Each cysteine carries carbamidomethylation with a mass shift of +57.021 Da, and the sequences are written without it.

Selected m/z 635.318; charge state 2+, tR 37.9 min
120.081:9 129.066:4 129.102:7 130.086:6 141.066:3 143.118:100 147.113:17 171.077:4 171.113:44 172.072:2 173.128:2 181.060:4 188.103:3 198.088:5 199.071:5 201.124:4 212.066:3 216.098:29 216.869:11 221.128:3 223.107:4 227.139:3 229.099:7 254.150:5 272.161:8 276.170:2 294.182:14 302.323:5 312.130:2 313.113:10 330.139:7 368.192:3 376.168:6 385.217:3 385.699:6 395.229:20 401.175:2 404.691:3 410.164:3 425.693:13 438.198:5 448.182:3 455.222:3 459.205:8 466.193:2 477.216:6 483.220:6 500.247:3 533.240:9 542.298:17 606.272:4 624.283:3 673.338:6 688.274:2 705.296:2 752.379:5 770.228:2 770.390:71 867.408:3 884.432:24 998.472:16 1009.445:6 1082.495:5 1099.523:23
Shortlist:
1) AVTNNPMFTFK [99%]
Elemental formula: C58H88N14O16S; Theoretical neutral mass: 1268.6223 Da; Protein match: Pyridoxamine 5'-phosphate oxidase N-terminal domain-containing protein (QR46_4679, A0A132NMU0); Residues: 57-67; Residues whose order the peaks leave open: A1-V2
Peak annotations:
* 120.081 = immonium F
* 129.102 = y1-H2O
* 130.086 = y1-NH3
* 143.118 = a2
* 147.113 = y1
* 171.113 = b2
* 173.128 = int VT-CO
* 188.103 = int TN-CO
* 198.088 = int TN-H2O
* 201.124 = int VT
* 216.098 = int TN
* 229.099 = int PM
* 254.150 = b3-H2O
* 272.161 = b3
* 276.170 = y2-H2O
* 294.182 = y2
* 312.130 = int TNN-H2O
* 330.139 = int TNN
* 368.192 = b4-H2O
* 376.168 = int PMF
* 385.699 = y6++
* 395.229 = y3
* 477.216 = int PMFT
* 483.220 = b5-NH3
* 500.247 = b5
* 542.298 = y4
* 624.283 = int PMFTF
* 673.338 = y5
* 752.379 = y6-H2O
* 770.390 = y6
* 867.408 = y7-NH3
* 884.432 = y7
* 998.472 = y8
* 1082.495 = y9-NH3
* 1099.523 = y9

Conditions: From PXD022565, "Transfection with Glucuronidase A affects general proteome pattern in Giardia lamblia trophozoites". Organism of origin: Giardia duodenalis assemblage B. The sample: strain: WBC6; material: trophozoites; genotype: wild type (untransfected); medium: modified TYI-S-33. The protease here was trypsin. Mass spectrometer: Q Exactive HF. Fragmentation method: HCD.